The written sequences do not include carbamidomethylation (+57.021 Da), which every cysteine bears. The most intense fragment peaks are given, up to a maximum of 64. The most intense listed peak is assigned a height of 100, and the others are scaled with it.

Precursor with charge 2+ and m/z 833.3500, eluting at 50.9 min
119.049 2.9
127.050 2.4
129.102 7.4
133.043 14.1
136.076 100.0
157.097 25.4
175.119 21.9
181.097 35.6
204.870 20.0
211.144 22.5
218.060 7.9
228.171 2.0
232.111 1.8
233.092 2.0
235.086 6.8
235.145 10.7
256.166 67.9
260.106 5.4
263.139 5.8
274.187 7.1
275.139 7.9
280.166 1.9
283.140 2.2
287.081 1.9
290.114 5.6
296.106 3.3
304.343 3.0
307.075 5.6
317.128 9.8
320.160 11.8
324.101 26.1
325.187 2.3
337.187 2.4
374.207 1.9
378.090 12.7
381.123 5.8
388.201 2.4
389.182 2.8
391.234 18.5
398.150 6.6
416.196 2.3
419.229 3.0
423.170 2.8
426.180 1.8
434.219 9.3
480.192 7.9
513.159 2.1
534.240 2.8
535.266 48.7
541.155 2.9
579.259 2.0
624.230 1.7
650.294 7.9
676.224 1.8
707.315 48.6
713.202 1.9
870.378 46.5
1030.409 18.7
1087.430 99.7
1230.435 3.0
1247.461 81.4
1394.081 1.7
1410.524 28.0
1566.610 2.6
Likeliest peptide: VGVYCGCYGDTCVR
Probability correct: 90%
Also possible: n/a
Modified residues: only the fixed ones
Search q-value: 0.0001
Assigned peaks: y1+ +R at 175.119 | y2+ +V at 274.187 | y3+ +C at 434.219 | y4+ +T at 535.266 | y5+ +D at 650.294 | y6+ +G at 707.315 | y7+ +Y at 870.378 | y8+ +C at 1030.409 | y9+ +G at 1087.430 | y10+ +C at 1247.461 | y10++ at 624.230 | y11+ +Y at 1410.524 | y13+ +GV at 1566.610 | b2+ +VG at 157.097 | b3+ +V at 256.166 | b4+ +Y at 419.229 | b5+ +C at 579.259 | y10-NH3+ at 1230.435 | a2+ at 129.102 | a3+ at 228.171 | a4+ at 391.234 | int(CG) at 218.060 | int(CV-CO) at 232.111 | int(VY-CO) at 235.145 | int(CV) at 260.106 | int(VY) at 263.139 | int(YC-CO) at 296.106 | int(GVY) at 320.160 | int(YC) at 324.101 | int(CGC) at 378.090 | int(YCG) at 381.123 | int(VYC) at 423.170 | int(GVYC) at 480.192 | int(YCGC) at 541.155 | Imm-C(cam) at 133.043 | Imm-Y at 136.076

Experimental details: Protein digestion was performed with trypsin. The mass spectrometer was Q Exactive.